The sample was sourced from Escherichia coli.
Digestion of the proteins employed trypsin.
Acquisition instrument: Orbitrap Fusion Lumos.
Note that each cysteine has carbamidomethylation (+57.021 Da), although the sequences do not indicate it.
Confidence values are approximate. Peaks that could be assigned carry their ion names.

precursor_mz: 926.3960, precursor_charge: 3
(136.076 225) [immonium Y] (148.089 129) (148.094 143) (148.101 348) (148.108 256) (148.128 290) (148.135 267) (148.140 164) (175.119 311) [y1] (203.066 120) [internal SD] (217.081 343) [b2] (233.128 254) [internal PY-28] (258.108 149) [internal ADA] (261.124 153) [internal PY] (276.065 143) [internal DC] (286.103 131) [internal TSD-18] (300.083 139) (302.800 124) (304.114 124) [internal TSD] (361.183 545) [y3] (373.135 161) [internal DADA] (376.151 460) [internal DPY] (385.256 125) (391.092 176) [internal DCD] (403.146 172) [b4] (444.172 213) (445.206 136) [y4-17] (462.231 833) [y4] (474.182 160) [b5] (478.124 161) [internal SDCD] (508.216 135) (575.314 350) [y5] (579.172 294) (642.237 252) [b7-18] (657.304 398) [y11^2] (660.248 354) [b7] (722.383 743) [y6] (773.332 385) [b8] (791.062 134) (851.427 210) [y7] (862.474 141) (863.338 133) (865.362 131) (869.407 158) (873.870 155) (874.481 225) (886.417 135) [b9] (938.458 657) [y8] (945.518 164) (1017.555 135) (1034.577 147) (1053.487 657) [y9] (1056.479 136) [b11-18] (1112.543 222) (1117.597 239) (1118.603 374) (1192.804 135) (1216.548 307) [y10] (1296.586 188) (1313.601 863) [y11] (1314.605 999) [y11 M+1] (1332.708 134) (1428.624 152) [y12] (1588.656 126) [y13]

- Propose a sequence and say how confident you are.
  TDADAADLITSDCDPYDSEFITGER 99%

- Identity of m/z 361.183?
  m/z 361.183 is identified as y3, representing the last 3 residues (GER), charge 1+.

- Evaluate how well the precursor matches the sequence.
  Error +0.1 ppm vs. calculated m/z 926.3959.